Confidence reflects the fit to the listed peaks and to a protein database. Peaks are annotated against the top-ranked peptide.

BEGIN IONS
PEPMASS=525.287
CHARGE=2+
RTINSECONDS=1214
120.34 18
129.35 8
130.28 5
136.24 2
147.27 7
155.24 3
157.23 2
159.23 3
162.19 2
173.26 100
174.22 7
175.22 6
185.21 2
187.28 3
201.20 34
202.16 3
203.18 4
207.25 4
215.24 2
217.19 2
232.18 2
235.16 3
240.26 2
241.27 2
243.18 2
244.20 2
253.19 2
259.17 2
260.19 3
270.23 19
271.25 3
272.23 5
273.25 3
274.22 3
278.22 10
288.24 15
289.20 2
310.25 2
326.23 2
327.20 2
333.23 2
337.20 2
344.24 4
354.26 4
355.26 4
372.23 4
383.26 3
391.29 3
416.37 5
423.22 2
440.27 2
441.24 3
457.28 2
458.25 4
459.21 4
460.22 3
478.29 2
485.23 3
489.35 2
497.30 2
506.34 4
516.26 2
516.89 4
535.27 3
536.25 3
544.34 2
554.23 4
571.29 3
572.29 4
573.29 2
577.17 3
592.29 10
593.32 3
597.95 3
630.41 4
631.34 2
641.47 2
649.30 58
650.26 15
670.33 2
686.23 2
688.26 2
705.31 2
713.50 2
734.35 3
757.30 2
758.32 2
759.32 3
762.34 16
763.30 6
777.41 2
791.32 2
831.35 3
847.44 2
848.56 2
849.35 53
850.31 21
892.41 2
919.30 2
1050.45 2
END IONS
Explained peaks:
y1 +K: 147.27
y2 +M: 278.22
y3 +I: 391.29
y4 +S: 478.29
y5 +G: 535.27
y6 +G: 592.29
y7 +G: 649.30
y8 +L: 762.34
y9 +S: 849.35
b2 +SL: 201.20
b3 +S: 288.24
b5 +LG: 458.25
b7 +GG: 572.29
b3-H2O: 270.23
b4-H2O: 383.26
b6-H2O: 497.30
b7-H2O: 554.23
a2: 173.26
y6 isotope: 593.32
y7 isotope: 650.26
y8 isotope: 763.30
y9 isotope: 850.31
Candidates, best first:
1. SLSLGGGSIMK 99%
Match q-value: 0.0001
Species: Drosophila melanogaster
Neutral mass: 1048.559 Da
Order not fixed by the main ion series: S1-L2

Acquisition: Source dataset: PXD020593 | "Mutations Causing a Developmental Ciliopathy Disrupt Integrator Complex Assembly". Species listed for the study: Drosophila melanogaster and Homo sapiens. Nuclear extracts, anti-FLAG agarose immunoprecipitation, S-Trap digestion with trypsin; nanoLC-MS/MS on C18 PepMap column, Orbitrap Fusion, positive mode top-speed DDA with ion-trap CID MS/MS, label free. Conditions of this sample: strain: S2. Digest: trypsin. Instrument = Orbitrap Fusion. Fragment masses are of low resolution, good to about 0.5 m/z.